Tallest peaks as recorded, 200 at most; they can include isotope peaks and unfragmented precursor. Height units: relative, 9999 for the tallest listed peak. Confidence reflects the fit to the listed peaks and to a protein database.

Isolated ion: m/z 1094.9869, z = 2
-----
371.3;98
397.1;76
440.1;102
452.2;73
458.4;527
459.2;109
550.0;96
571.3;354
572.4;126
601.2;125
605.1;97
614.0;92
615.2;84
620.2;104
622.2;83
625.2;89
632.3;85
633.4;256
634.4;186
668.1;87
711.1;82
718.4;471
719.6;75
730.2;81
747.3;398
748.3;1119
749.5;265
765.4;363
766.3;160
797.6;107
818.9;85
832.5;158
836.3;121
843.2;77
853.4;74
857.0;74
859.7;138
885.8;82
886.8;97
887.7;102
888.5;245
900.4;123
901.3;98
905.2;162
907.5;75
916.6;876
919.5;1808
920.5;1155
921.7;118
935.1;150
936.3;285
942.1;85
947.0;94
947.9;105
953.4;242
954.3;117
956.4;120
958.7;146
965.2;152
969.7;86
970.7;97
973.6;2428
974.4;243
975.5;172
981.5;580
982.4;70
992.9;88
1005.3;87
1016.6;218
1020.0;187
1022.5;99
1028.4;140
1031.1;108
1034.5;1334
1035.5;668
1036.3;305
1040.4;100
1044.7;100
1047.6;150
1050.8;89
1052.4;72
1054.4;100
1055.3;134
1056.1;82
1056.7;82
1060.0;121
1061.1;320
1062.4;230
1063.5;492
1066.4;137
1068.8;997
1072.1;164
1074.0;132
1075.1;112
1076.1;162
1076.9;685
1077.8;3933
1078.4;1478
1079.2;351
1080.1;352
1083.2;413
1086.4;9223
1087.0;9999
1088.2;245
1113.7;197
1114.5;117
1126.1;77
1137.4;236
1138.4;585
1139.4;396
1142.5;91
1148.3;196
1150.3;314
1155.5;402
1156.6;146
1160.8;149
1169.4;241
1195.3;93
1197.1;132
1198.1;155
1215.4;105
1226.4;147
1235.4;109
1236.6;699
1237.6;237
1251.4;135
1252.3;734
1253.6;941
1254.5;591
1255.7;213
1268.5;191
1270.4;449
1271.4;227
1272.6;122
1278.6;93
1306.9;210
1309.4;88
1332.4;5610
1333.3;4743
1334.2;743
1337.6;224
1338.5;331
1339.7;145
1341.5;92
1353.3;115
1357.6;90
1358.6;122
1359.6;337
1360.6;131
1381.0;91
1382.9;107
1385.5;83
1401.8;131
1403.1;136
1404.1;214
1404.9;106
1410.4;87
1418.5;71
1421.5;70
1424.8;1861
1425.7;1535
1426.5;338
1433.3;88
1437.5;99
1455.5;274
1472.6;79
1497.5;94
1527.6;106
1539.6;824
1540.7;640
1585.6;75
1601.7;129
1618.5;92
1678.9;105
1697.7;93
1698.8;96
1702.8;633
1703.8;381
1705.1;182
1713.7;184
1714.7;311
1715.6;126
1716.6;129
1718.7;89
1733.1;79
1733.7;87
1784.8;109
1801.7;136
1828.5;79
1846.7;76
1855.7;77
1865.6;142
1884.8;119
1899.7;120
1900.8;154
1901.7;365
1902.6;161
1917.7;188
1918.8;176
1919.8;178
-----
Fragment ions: 458.4 = y4; 571.3 = y5; 718.4 = y6; 919.5 = y8; 1034.5 = y9; 1236.6 = y11; 1337.6 = y12; 1424.8 = y13; 1539.6 = y14; 1702.8 = y15; 973.6 = y17^2; 765.4 = b6; 953.4 = b8; 1155.5 = b10; 1270.4 = b11; 1016.6 = y9-H2O; 747.3 = b6-H2O; 748.3 = b6-NH3; 936.3 = b8-NH3; 1137.4 = b10-H2O; 1138.4 = b10-NH3; 1253.6 = b11-NH3; 1714.7 = b15-NH3; 1086.4 = parent-H2O^2; 459.2 = y4 isotope; 572.4 = y5 isotope; 719.6 = y6 isotope; 766.3 = b6 isotope; 920.5 = y8 isotope; 954.3 = b8 isotope; 1035.5 = y9 isotope; 1139.4 = b10-NH3 isotope; 1156.6 = b10 isotope; 1237.6 = y11 isotope; 1254.5 = b11-NH3 isotope; 1271.4 = b11 isotope; 1425.7 = y13 isotope; 1540.7 = y14 isotope; 1703.8 = y15 isotope; 1715.6 = b15-NH3 isotope
Peptide candidates:
* QDDKYDSTSDDSNFLSVPR - firm, 99%
Formula: C91H137N25O38; Calculated monoisotopic mass: 2187.9556 Da; Precursor error: +1.6 ppm; Backbone bonds with an ion: 11 of 18; Species: Mus musculus; Precursor neutral mass: 2187.959 Da; Specificity: one end was not made by the enzyme; Order taken from the database: Q1-D2, D3-K4, S9-D10, S12-N13, S16-R19

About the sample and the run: Species of origin: Mus musculus. Sample details: material: purified recombinant protein (ISM1-His); genotype: recombinant His-tagged Ism1; method: LC-MS, 6220 time-of-flight. Proteins were proteolysed with trypsin. Ions fragmented via CID. Low-resolution MS/MS; allow 0.5 m/z on fragment masses.